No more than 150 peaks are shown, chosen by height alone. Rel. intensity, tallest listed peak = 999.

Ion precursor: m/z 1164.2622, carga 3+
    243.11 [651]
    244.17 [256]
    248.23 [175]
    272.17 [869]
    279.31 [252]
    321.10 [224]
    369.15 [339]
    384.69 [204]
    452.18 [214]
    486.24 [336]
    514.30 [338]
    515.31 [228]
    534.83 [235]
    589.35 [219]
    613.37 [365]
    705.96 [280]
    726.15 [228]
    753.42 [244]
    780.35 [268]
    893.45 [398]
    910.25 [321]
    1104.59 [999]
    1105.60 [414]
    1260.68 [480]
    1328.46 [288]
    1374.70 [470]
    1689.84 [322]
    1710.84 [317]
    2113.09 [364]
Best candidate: NQSGVPVSPFHDIPLNVEGQN[+0.9840]GVFNMVVEIPR (prob. 0.60) or NQSGVPVSPFHDIPLNVEGQ[+0.9840]NGVFNMVVEIPR (prob. 0.10) or NQSGVPVSPFHDIPLN[+0.9840]VEGQNGVFNMVVEIPR (prob. 0.10) or NQSGVPVSPFHDIPLNVEGQNGVFNMVVEIPR isolated at M+1 (prob. 0.05)
Protein match: Inorganic pyrophosphatase (RRG08_027704, A0AAE0XM83)
Organism: Elysia crispata
Matched peaks under the best match:
  272.17 y2
  514.30 y4
  613.37 y5
  1104.59 y9
  1260.68 y11
  1689.84 y15
  2113.09 y19
  243.11 b2
  369.15 b4-H2O
  1105.60 y9 iso1

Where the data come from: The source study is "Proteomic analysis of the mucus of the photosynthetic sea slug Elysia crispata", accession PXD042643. In terms of species, the sample is from Elysia crispata. Mucus extracted in Tris/urea/SDS buffer, reduced, alkylated, acetone-precipitated; SDS-PAGE, in-gel trypsin digestion; nanoLC (EASY-Spray C18, 120 min gradient) on Q Exactive Orbitrap MS/MS. Sample conditions: material: mucus; time: adult. Proteins were proteolysed with trypsin. MS instrument: Q Exactive | fragmentation: HCD.